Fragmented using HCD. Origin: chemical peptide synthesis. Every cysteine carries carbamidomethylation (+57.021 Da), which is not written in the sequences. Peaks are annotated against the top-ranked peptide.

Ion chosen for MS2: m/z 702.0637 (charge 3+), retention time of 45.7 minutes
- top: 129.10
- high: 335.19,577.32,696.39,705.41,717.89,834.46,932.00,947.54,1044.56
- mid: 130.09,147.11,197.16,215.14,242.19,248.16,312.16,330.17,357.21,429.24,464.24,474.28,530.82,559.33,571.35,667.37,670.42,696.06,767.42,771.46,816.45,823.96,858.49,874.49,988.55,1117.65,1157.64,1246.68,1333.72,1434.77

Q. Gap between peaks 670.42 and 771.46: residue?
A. The spacing comes out at 101.04. That corresponds to threonine (T), residue mass 101.05.

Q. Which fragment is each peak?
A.
* 147.11 = y1+
* 248.16 = y2+
* 335.19 = y3+
* 464.24 = y4+
* 577.32 = y5+
* 705.41 = y6+
* 834.46 = y7+
* 947.54 = y8+
* 474.28 = y8++
* 530.82 = y9++
* 1117.65 = y10+
* 559.33 = y10++
* 1246.68 = y11+
* 1333.72 = y12+
* 667.37 = y12++
* 1434.77 = y13+
* 717.89 = y13++
* 767.42 = y14++
* 823.96 = y15++
* 874.49 = y16++
* 932.00 = y17++
* 988.55 = y18++
* 242.19 = b2+
* 357.21 = b3+
* 571.35 = b5+
* 670.42 = b6+
* 771.46 = b7+
* 858.49 = b8+
* 1044.56 = b10+
* 1157.64 = b11+
* 129.10 = y1-H2O+
* 130.09 = y1-NH3+
* 816.45 = y7-H2O+
* 696.06 = precursor-H2O+++
* 696.39 = precursor-NH3+++
* 215.14 = internal TL
* 312.16 = internal LDT-H2O
* 330.17 = internal LDT
* 429.24 = internal DTLV

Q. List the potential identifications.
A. KLDTLVTSEGLLEKLESTK (99%)